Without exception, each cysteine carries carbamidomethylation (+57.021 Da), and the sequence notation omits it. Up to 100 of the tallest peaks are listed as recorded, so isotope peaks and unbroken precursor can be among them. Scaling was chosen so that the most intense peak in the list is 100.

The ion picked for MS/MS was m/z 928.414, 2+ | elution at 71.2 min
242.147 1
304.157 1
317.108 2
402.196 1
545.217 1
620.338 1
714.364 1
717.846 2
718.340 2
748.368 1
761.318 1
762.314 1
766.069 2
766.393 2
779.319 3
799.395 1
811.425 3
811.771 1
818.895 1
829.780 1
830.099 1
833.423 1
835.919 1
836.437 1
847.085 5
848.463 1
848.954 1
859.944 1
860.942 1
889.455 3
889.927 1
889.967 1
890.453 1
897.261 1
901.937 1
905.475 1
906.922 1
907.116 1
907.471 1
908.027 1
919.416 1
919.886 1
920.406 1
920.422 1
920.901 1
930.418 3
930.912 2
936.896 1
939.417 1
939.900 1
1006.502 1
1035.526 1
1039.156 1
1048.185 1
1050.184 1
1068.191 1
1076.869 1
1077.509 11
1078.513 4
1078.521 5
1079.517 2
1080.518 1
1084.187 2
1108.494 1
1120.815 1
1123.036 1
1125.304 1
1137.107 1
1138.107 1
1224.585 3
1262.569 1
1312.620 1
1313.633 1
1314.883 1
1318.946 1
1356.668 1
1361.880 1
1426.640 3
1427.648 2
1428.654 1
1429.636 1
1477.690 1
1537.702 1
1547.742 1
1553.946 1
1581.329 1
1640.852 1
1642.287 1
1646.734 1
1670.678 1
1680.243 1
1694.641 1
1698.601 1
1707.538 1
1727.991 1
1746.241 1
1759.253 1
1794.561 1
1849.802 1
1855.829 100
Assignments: y2 304.16, b3 317.11, b5 545.22, y6 748.37, b7-H2O 761.32, b7 779.32, p-H2O^2 919.42, p-NH3^2 919.89, y9 1077.51, y9+i 1078.51, y9+i 1078.52, y9+2i 1079.52, y9+3i 1080.52, y10 1224.59, y12 1426.64, y12+i 1427.65, y12+2i 1428.65, p 1855.83
Sequences that fit:
1) DSNIDSFPTMMEAIER | 0.90
Modifications: none | Theoretical neutral mass: 1854.8128 Da | Explained intensity: 65% | Bond coverage: 7 of 15 | Protein match: Succinate--CoA ligase [ADP-forming] subunit beta (sucC, A0A1N5VES4) | Position in protein: 345-360 | Species: Cuniculiplasma divulgatum | Measured neutral mass: 1854.813 Da

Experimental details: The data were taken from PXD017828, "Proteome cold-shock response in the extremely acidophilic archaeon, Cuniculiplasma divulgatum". Sample species: Cuniculiplasma divulgatum. Sample conditions: strain: S5 (JCM 30642T); material: cells; medium: modified DSMZ medium 88. Proteins were subjected to digestion with trypsin.